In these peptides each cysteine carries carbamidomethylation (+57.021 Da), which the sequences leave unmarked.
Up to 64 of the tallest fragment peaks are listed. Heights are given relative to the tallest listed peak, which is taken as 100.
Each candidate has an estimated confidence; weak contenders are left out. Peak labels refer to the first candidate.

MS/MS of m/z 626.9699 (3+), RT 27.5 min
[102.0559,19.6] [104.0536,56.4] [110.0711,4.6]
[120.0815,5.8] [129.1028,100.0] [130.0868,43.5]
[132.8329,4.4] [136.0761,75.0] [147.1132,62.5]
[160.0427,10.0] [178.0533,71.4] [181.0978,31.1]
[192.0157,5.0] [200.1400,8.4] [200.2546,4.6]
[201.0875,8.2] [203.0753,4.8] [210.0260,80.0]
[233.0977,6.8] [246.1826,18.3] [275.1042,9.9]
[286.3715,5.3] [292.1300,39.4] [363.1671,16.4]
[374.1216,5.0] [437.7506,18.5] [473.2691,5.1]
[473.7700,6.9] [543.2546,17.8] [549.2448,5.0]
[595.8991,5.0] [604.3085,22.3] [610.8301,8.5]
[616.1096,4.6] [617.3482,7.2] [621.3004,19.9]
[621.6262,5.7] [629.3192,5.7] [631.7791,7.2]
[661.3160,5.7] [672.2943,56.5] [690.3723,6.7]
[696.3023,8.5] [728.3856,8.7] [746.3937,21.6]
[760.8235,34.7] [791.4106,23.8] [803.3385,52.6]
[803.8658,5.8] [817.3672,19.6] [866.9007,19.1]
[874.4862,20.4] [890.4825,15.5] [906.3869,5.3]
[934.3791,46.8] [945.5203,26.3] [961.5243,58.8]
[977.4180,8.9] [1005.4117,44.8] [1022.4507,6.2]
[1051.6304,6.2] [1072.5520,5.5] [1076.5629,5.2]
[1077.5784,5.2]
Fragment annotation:
immonium E	102.0559
immonium M	104.0536
y1-H2O	129.1028
y1-NH3	130.0868
y1	147.1132
int(AK)	200.1400
y2	246.1826
y7^2	437.7506
y8^2	473.2691
b4	543.2546
y10^2	604.3085
y5	617.3482
precursor-NH3^3	621.3004
b10^2	631.7791
b5	672.2943
b11^2	696.3023
y6-H2O	728.3856
y6	746.3937
b12^2	760.8235
b6	803.3385
b13^2	817.3672
b14^2	866.9007
y7	874.4862
a7	906.3869
b7	934.3791
y8	945.5203
a8	977.4180
b8	1005.4117
y9	1076.5629
Proposed peptide: RQEEEMMAKEEELVK (confidence 0.99)
Formula: C77H131N21O29S2 | Theoretical neutral mass: 1877.8863 Da | Precursor error: +0.8 ppm | Backbone bonds with an ion: 11 of 14 | Protein match: Myosin-9 (MYH9, P35579) | Location: 842-856 | Order not fixed by the main ion series: R1-E4

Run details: Biological source: Homo sapiens. Conditions of this sample: strain: HUVEC; material: endothelial cell lysate immunoprecipitate; treatment: untreated; time: 0 min; extract: control IP (mouse IgG); method: nanoLC-MS/MS Q Exactive, label-free DDA. Fragmented by HCD.